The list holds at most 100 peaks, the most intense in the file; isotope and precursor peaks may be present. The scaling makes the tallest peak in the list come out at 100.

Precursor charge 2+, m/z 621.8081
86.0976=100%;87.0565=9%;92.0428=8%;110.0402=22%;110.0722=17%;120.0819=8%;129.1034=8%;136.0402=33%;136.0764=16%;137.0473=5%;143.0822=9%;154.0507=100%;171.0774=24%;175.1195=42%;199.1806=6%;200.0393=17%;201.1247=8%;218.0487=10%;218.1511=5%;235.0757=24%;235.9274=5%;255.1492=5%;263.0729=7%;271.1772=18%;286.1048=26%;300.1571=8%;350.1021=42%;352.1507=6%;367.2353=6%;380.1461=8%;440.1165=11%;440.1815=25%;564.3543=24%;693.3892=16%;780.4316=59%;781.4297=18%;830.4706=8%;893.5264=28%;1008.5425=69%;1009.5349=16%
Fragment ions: y1 +R = 175.12, y4 +YII = 564.35, y5 +E = 693.39, y6 +S = 780.43, y7 +L = 893.53, y8 +D = 1008.54, b2 +SM(+15.99) = 235.08, b3 +D = 350.10, y2-17 = 271.18, b2-64 = 171.08, b3-64 = 286.10, int(LS) = 201.12, int(M(+15.99)D) = 263.07, int(SEY) = 380.15, Imm-L/I = 86.10, Imm-Y = 136.08, y6 13C = 781.43
Best hit: SM(+15.99)DLSEYIIR
Estimated confidence: 99%
Other contenders: nothing close
Molecular formula: C53H87N13O19S
Explained intensity: 60%
Bonds covered: 6 of 9
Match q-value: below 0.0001
Protein: RNA cytidine acetyltransferase (NAT10, Q9H0A0)
Protein positions: 957-966
Organism: Homo sapiens

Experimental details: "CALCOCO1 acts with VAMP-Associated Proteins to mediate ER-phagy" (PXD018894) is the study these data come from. The sample originates from Homo sapiens. Sample details: strain: Flp-In T-REx HEK293; material: cell lysate; genotype: stable expression of EGFP-CALCOCO1; treatment: bait: EGFP-CALCOCO1; extract: GFP immunoprecipitate. Enzymatic digestion was performed using trypsin. MS2 spectra: HCD, acquired on Q Exactive.